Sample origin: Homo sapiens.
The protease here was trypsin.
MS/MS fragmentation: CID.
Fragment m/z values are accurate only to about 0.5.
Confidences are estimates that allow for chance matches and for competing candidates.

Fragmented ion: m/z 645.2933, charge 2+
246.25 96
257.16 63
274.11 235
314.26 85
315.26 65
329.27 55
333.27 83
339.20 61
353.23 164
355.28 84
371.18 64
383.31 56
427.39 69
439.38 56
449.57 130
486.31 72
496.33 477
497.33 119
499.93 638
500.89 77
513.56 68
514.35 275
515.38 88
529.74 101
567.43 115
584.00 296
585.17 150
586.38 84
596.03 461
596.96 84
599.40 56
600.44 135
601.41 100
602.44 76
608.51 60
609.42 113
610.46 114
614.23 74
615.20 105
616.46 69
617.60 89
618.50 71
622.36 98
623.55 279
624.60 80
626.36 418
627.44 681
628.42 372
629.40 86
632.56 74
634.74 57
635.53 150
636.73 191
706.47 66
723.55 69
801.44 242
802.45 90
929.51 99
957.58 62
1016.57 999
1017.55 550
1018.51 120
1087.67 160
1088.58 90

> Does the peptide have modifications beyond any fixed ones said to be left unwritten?
Yes, it bears propionamide on C2.

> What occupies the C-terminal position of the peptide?
Lysine, symbol K.

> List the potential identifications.
VC(+71.04)SQYAAYGEK (high, 90%)

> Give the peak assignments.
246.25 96 a(2)
257.16 63 b(2)-17
274.11 235 b(2)
314.26 85 unassigned
315.26 65 unassigned
329.27 55 unassigned
333.27 83 y(3) or a(3)
339.20 61 unassigned
353.23 164 unassigned
355.28 84 unassigned
371.18 64 unassigned
383.31 56 unassigned
427.39 69 unassigned
439.38 56 unassigned
449.57 130 unassigned
486.31 72 unassigned
496.33 477 y(4)
497.33 119 y(4) iso1
499.93 638 y(9)-18(2+)
500.89 77 unassigned
513.56 68 unassigned
514.35 275 unassigned
515.38 88 unassigned
529.74 101 unassigned
567.43 115 y(5)
584.00 296 unassigned
585.17 150 unassigned
586.38 84 unassigned
596.03 461 y(10)(2+)
596.96 84 unassigned
599.40 56 unassigned
600.44 135 unassigned
601.41 100 unassigned
602.44 76 unassigned
608.51 60 unassigned
609.42 113 unassigned
610.46 114 unassigned
614.23 74 unassigned
615.20 105 unassigned
616.46 69 unassigned
617.60 89 unassigned
618.50 71 unassigned
622.36 98 unassigned
623.55 279 unassigned
624.60 80 unassigned
626.36 418 unassigned
627.44 681 unassigned
628.42 372 unassigned
629.40 86 unassigned
632.56 74 unassigned
634.74 57 unassigned
635.53 150 unassigned
636.73 191 unassigned
706.47 66 b(6)-17
723.55 69 b(6)
801.44 242 y(7)
802.45 90 y(7) iso1
929.51 99 y(8)
957.58 62 b(8)
1016.57 999 y(9)
1017.55 550 y(9) iso1
1018.51 120 unassigned
1087.67 160 unassigned
1088.58 90 unassigned

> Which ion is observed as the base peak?
m/z: 1016.57 | Ion: y(9) | Description: the last 9 residues (SQYAAYGEK), charge 1+

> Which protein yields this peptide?
Vitamin D-binding protein (GC, P02774), residues 219 to 229.

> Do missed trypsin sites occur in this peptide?
No, none.